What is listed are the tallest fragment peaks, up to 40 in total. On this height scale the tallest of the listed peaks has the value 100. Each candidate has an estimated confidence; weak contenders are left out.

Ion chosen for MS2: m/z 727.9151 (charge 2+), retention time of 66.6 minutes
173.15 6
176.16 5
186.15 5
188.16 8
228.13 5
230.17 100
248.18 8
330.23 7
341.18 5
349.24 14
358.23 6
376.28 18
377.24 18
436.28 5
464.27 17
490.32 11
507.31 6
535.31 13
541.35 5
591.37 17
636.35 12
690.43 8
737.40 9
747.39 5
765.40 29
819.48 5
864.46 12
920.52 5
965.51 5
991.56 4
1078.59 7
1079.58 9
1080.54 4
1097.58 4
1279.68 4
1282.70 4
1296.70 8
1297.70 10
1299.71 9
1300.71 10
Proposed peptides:
* [TMT6plex]-FSATEVTNK[TMT6plex] | 0.99
Modifications: a TMT 6/10/11-plex tag on the N-terminus and a TMT 6/10/11-plex tag on K9
Molecular formula: C59[13C]8H109N13[15N]2O20
Error: -1.8 ppm
Matched intensity: 73%
Backbone bonds with an ion: 8 of 8
Protein: Cell cycle and apoptosis regulator protein 2 (Ccar2, Q8VDP4)
Taxon: Mus musculus
Identified fragments: 230.17 is intact tag, 349.24 is a1, 376.28 is y1, 377.24 is b1, 436.28 is a2, 464.27 is b2, 490.32 is y2, 507.31 is a3, 535.31 is b3, 591.37 is y3, 636.35 is b4, 690.43 is y4, 737.40 is a5, 747.39 is b5-H2O, 765.40 is b5, 819.48 is y5, 864.46 is b6, 920.52 is y6, 965.51 is b7, 991.56 is y7, 1078.59 is y8

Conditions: The biological source of the sample is Mus musculus. Recorded for this sample: strain: C57BL/6J background; material: hippocampus; time: postnatal day 20; extract: total proteome (phospho-enrichment flow-through), high-pH reversed-phase fraction; tmt mix: 5 control and 5 Ndr1/2 double knockout hippocampi; fraction: high-pH fraction 4. Enzyme: trypsin. Instrument: Orbitrap Eclipse, HCD.